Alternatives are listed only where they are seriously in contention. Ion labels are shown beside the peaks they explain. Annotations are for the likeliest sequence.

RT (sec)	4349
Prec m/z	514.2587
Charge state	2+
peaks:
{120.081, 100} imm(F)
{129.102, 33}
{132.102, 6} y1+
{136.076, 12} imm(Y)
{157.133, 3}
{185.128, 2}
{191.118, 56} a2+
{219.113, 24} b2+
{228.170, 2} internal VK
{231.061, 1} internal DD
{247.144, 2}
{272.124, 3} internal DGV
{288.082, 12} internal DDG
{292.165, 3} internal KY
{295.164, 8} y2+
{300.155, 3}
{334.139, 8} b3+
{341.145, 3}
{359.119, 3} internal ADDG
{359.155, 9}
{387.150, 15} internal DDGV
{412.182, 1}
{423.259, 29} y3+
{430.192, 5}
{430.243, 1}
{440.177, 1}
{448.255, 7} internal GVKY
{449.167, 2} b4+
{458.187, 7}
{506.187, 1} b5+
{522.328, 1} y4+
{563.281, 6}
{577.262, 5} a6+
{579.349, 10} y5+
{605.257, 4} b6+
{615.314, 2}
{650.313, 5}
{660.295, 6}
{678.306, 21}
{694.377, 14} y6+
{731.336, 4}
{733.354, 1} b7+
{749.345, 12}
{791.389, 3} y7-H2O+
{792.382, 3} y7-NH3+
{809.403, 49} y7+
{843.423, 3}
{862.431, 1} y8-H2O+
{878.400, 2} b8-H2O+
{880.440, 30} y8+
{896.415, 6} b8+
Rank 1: FADDGVKYL (0.99)
Precursor error: +0.6 ppm
Cleavages seen: 8 of 8
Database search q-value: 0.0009
Protein: N6-Methyl-AMP deaminase (MAPDA, Q6DHV7)
Location: 94-102
Neutral mass: 1026.503 Da

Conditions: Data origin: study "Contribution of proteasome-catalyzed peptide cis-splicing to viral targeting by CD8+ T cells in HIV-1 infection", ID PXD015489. The sample analysed here came from Homo sapiens. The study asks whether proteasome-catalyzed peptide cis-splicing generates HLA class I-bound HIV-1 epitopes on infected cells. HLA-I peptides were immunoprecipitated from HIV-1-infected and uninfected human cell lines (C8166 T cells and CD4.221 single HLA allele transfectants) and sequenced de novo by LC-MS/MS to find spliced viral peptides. Cells lysed, HLA-I complexes immunoprecipitated with W6/32, peptides acid-eluted, RP-HPLC fractionated (odd/even pools without beta2-microglobulin), label-free LC-MS/MS on Orbitrap Fusion Lumos with de novo sequencing. Experimental condition: strain: CD4.221 HLA-C*03:03 transfectant; material: B cell line cells; treatment: HIV-1 NL4-3 infection; extract: HLA class I-bound peptides (W6/32 immunoprecipitation). A protease was not used on the sample before the peptides were measured. The peptides were measured on Orbitrap Fusion Lumos.